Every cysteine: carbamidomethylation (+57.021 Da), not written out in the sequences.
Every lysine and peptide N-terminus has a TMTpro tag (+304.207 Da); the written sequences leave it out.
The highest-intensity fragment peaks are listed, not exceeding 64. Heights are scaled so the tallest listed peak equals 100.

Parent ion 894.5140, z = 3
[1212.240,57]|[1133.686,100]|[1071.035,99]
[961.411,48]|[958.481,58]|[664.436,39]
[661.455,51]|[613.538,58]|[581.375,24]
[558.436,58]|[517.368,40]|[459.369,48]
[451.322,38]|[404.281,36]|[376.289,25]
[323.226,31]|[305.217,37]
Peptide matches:
  VLFLLGADGGCITRQDLPK | 0.90
Modified residues: only the fixed ones | Molecular formula: C108[13C]14H203N27[15N]4O33S | Precursor mass error: -1.1 ppm | Matched intensity: 43% | Cleavages seen: 6 of 18 | Source protein: NADH-ubiquinone oxidoreductase 75 kDa subunit, mitochondrial (NDUFS1, P28331)
Peak annotations: 305.22 whole tag; 376.29 a(1); 404.28 b(1); 451.32 y(1); 517.37 b(2); 661.46 y(3); 664.44 b(3); 1133.69 b(8)

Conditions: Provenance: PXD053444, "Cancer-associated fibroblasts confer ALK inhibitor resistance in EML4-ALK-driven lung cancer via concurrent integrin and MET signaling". The sample originates from Homo sapiens. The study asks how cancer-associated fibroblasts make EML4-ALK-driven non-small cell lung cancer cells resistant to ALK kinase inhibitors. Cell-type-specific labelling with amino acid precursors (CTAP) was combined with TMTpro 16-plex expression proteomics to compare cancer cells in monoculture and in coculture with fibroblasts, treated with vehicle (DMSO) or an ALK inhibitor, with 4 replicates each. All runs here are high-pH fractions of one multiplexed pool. Recorded for this sample: run type: fraction series; extract: whole proteome (no phospho-enrichment); tmt channels: vehicle (DMSO) or ALK inhibitor (AL1), monoculture or coculture with fibroblasts, 4 replicates each; fraction: 08. enzyme=trypsin. For these measurements the instrument was Q Exactive.